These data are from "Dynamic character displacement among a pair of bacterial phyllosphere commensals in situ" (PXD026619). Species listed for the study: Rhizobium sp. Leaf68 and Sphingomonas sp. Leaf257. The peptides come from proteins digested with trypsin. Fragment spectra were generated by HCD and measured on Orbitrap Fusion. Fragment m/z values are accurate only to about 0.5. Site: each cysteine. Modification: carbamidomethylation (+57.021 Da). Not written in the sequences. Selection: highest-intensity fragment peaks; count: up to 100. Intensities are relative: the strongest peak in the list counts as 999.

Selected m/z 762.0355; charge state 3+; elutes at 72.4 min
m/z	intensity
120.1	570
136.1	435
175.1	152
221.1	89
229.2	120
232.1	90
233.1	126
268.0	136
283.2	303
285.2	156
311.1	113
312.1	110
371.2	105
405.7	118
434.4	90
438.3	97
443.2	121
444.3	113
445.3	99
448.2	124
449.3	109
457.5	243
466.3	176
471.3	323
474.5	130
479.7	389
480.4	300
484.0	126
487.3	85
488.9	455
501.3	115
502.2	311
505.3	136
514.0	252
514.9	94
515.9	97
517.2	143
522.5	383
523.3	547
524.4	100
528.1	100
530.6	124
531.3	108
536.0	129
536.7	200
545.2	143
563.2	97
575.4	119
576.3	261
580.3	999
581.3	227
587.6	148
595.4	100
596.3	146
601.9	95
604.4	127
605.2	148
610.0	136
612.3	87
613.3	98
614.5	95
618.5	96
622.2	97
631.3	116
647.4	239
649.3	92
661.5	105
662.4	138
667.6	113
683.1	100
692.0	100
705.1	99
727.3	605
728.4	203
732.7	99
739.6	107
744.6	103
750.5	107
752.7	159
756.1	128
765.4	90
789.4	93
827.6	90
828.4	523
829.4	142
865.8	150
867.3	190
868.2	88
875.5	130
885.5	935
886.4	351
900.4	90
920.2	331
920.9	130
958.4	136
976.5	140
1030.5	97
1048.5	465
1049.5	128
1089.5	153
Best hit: GRAGYAANNTLFYGTFGGGYAR
ID confidence: 0.99
Mods: none
Theoretical neutral mass: 2283.0821 Da
Precursor error: +1.1 ppm
Neutral mass: 2283.085 Da
Order not shown by the fragments: G1-A3, G4-Y5, G19-A21
Marked peaks:
- immonium F, 120.1
- immonium Y, 136.1
- y1, 175.1
- y2-NH3, 229.2
- b3, 285.2
- b9++, 438.3
- y4, 466.3
- b5-H2O, 487.3
- b10++, 488.9
- b5, 505.3
- y5, 523.3
- y5 isotope, 524.4
- b11++, 545.2
- b6, 576.3
- y6, 580.3
- y6 isotope, 581.3
- b7, 647.4
- y7, 727.3
- y7 isotope, 728.4
- y8, 828.4
- y8 isotope, 829.4
- b9, 875.5
- y9, 885.5
- y9 isotope, 886.4
- b10, 976.5
- y10-H2O, 1030.5
- y10, 1048.5
- y10 isotope, 1049.5
- b11, 1089.5